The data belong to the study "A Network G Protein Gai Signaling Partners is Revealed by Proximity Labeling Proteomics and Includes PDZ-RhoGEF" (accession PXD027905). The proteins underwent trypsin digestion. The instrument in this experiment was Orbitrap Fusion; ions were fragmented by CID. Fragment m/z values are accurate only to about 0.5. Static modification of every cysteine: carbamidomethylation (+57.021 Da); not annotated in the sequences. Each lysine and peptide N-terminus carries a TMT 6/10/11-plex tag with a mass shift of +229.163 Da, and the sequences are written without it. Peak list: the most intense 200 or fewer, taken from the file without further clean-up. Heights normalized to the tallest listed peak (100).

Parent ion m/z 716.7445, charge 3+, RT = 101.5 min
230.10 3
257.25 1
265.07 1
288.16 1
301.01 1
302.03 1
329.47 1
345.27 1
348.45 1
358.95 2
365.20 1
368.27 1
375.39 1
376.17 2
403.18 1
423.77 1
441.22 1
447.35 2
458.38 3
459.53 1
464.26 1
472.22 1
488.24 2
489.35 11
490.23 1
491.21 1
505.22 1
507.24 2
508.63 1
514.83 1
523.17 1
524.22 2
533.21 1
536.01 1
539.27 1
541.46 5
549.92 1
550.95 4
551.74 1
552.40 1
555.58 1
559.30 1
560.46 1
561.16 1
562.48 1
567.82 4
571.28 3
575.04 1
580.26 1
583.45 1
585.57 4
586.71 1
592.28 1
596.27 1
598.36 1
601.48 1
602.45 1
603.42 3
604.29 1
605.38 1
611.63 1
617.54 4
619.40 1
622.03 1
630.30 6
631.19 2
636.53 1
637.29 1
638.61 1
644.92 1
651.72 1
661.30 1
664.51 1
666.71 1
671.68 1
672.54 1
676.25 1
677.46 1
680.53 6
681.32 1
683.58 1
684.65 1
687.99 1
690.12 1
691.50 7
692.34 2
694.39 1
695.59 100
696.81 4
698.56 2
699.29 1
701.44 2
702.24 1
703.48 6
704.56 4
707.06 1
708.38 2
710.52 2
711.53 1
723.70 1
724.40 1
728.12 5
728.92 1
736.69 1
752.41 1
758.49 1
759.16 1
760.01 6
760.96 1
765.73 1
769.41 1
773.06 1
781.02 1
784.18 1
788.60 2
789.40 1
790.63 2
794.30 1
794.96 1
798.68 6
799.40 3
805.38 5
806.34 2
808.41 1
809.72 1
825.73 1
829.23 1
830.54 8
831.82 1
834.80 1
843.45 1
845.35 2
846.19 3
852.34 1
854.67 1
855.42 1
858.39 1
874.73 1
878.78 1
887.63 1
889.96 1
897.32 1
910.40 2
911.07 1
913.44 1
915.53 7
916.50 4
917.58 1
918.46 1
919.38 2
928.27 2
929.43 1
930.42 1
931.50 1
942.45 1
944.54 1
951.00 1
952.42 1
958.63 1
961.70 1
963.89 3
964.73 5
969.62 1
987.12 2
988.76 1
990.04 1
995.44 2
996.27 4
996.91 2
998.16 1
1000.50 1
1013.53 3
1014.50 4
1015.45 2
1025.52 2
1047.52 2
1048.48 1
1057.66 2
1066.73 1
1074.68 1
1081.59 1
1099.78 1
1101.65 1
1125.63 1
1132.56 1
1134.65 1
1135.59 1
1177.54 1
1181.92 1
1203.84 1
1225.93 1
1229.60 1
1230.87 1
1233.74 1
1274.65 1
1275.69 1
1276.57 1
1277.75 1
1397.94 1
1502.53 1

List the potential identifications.
VEGDM(ox)KVPDVDIK
Probability: 0.99

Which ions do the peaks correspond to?
m/z 489.35: y2+
m/z 830.54: b11++
m/z 915.53: y6+
m/z 760.01: y9++
m/z 630.30: b4+
m/z 703.48: y4+
m/z 567.82: b6++
m/z 916.50: y6+ iso1
m/z 1014.50: y7+
m/z 617.54: b7++
m/z 846.19: y11++
m/z 910.40: y12++
m/z 1015.45: y7+ iso1
m/z 631.19: b4+ iso1
m/z 490.23: y2+ iso1

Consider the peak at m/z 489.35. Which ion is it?
For m/z 489.35, the assignment is y2+: the last 2 residues (IK), charge 1+.

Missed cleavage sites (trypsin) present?
1, namely after K6.

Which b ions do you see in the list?
b4, b6, b7 and b11.